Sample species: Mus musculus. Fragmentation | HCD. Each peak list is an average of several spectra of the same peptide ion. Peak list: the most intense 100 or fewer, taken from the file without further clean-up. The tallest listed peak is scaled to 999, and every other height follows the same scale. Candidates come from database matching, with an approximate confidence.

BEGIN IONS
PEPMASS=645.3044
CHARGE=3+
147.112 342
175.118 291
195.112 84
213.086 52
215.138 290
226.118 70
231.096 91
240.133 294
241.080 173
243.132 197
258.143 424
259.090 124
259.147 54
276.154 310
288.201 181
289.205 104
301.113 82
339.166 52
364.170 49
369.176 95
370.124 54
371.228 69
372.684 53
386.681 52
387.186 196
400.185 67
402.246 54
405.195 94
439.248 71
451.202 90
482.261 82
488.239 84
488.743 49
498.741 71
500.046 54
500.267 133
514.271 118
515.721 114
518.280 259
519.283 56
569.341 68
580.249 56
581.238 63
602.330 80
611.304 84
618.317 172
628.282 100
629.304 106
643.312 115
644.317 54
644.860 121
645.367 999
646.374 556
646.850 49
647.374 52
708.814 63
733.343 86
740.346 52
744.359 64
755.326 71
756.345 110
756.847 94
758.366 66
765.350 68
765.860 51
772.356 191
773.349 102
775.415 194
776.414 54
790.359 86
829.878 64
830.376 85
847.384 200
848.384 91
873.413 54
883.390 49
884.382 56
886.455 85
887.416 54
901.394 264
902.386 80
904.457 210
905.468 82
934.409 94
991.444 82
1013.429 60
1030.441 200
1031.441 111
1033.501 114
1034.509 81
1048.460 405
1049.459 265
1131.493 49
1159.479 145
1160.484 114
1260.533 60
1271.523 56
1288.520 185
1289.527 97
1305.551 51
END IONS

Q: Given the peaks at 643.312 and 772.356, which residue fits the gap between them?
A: For a gap of 129.044, the match is glutamate (E), with residue mass 129.043.

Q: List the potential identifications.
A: NKRDEEEEEEKLEEK (0.99)

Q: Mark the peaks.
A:
258.143: y2-H2O
147.112: y1
276.154: y2
215.138: int(LE-CO)
901.394: b7
518.280: y4
904.457: y7
1030.441: b8
243.132: int(LE)
387.186: y3-H2O
775.415: y6
772.356: b6
1288.520: b10
241.080: int(EE-H2O)
1159.479: b9
500.267: y4-H2O
259.090: int(EE)
514.271: b4
643.312: b5
1160.484: b9 M+1
515.721: b8 2+
1033.501: y8
1031.441: b8 M+1
756.345: b12-H2O 2+
773.349: b6 M+1
1289.527: b10 M+1
405.195: y3
756.847: b12-H2O 2+ M+1
231.096: int(EE-CO)
451.202: b7 2+
886.455: y7-H2O
830.376: b13 2+ M+1
905.468: y7 M+1
1034.509: y8 M+1
902.386: b7 M+1
755.326: b6-NH3
226.118: b2-NH3
371.228: int(EKL)
765.350: b12 2+
829.878: b13 2+
744.359: a6
708.814: b11 2+
1260.533: a10
519.283: y4 M+1
580.249: b9 2+
776.414: y6 M+1
644.317: b5 M+1
259.147: y2-H2O M+1
873.413: a7
386.681: b6 2+
765.860: b12 2+ M+1
1131.493: a9
883.390: b7-H2O